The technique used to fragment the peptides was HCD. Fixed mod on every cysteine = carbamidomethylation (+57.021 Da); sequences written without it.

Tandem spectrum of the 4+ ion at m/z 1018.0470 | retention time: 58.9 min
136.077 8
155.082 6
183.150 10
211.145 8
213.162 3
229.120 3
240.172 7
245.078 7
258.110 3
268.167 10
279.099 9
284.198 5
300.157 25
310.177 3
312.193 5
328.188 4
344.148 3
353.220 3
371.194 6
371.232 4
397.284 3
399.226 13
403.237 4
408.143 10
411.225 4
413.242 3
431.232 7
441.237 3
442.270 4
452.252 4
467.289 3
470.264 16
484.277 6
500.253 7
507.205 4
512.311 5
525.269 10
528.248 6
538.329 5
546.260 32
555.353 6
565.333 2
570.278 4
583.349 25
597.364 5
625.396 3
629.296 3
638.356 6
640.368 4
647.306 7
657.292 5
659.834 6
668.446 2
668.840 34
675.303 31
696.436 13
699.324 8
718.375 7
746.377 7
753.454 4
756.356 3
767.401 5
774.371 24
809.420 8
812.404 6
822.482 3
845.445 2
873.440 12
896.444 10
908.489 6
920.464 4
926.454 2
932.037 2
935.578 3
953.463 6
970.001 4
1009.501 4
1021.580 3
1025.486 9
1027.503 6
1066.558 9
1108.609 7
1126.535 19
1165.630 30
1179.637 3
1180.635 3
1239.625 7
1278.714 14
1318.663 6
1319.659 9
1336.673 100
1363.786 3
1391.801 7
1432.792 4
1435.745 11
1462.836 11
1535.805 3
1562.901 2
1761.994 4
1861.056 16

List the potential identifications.
1) ADLVALLGSLVDSSGHILVPGIYDEVVPLTEEEINTYK, 99%

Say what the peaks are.
136.077 (Y immonium), 155.082 (int. PG), 183.150 (int. PL-CO), 211.145 (int. PL), 213.162 (int. LV), 229.120 (int. DL), 245.078 (int. DE), 268.167 (int. PGI), 279.099 (int. YD), 284.198 (int. LVA), 300.157 (b3), 310.177 (y2), 312.193 (int. PLT), 328.188 (int. DLV), 344.148 (int. DEV), 371.232 (a4), 397.284 (int. LVAL), 399.226 (b4), 408.143 (int. YDE), 411.225 (y3), 431.232 (int. PGIY), 441.237 (int. PLTE), 442.270 (a5), 452.252 (b5-H2O), 470.264 (b5), 525.269 (y4), 546.260 (int. PGIYD), 555.353 (a6), 565.333 (b6-H2O), 570.278 (int. PLTEE), 583.349 (b6), 638.356 (y5), 659.834 (y11-H2O^2), 668.840 (y11^2), 675.303 (int. PGIYDE), 696.436 (b7), 699.324 (int. PLTEEE), 718.375 (y12^2), 753.454 (b8), 767.401 (y6), 822.482 (b9-H2O), 896.444 (y7), 1025.486 (y8), 1126.535 (y9), 1239.625 (y10), 1318.663 (y11-H2O), 1319.659 (y11-NH3), 1336.673 (y11), 1435.745 (y12), 1535.805 (b16), 1761.994 (b18), 1861.056 (b19)

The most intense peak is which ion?
For m/z 1336.673, the assignment is y11: the last 11 residues (PLTEEEINTYK), charge 1+.